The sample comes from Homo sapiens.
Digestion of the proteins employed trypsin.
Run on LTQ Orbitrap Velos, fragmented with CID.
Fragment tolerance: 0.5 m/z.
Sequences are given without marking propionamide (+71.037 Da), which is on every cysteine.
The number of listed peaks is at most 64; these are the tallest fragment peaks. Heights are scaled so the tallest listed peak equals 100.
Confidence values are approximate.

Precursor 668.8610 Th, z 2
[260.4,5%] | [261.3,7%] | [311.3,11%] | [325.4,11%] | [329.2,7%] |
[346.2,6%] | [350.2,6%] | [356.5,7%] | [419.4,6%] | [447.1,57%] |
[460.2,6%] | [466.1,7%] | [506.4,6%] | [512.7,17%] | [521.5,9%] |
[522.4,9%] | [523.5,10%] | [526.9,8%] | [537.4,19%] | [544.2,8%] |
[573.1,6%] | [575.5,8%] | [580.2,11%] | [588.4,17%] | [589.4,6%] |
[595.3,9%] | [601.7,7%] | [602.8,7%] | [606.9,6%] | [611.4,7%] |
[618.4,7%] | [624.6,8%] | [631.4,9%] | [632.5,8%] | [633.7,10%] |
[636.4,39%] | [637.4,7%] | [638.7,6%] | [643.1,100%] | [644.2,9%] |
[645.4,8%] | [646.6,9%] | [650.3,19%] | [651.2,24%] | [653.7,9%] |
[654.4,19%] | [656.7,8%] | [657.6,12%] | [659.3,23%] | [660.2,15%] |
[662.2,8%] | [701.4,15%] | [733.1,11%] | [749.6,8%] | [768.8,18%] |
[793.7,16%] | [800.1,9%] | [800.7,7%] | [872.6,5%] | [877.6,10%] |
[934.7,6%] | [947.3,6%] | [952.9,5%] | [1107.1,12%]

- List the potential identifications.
  YFLIVIQNPTE
P(correct): 99%
Other contenders: nothing close

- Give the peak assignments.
  636.4	b5
537.4	b4
588.4	y5
701.4	y6
311.3	b2
877.6	b7
749.6	b6
637.4	b5 iso1
618.4	b5-H2O
589.4	y5 iso1
346.2	y3
460.2	y4